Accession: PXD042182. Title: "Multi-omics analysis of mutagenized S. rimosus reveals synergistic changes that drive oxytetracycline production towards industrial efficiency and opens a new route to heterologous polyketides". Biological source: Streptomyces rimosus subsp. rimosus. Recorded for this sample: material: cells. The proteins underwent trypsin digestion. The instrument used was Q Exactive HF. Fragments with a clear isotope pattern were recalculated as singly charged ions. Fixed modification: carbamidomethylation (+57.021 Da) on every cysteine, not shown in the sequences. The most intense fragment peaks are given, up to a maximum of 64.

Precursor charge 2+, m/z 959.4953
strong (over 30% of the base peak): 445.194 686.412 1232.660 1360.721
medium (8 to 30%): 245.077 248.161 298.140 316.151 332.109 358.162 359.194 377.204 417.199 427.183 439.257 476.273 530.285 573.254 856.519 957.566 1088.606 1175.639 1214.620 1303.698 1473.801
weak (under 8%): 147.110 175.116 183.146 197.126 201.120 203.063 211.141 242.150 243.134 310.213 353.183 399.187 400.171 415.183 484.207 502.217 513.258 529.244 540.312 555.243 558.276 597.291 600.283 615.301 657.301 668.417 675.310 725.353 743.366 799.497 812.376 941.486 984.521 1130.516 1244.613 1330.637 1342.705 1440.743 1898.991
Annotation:
248.161,y2+
377.204,y3+
476.273,y4+
686.412,y6+
799.497,y7+
856.519,y8+
957.566,y9+
1088.606,y10+
1175.639,y11+
1232.660,y12+
1303.698,y13+
1360.721,y14+
1473.801,y15+
316.151,b3+
445.194,b4+
558.276,b5+
615.301,b6+
743.366,b8+
359.194,y3-H2O+
1342.705,y14-H2O+
298.140,b3-H2O+
427.183,b4-H2O+
597.291,b6-H2O+
725.353,b8-H2O+
812.376,b9-H2O+
417.199,a4+
530.285,a5+
242.150,int. LGA
243.134,int. EL
245.077,int. DE
310.213,int. PIV
332.109,int. SDE
358.162,int. DEL
415.183,int. DELG
439.257,int. PIVE
ID: LSDELGAGSMTGLPIVETK (confidence 99%)
Modifications: none | Formula: C82H140N20O30S | Calculated mass: 1916.9765 Da | Mass error: -0.2 ppm | Backbone bonds with an ion: 14 of 18 | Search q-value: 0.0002 | Source protein: ATP synthase subunit alpha (atpA, A0ABY3Z0A8) | Location: 316-334 | Precursor neutral mass: 1916.976 Da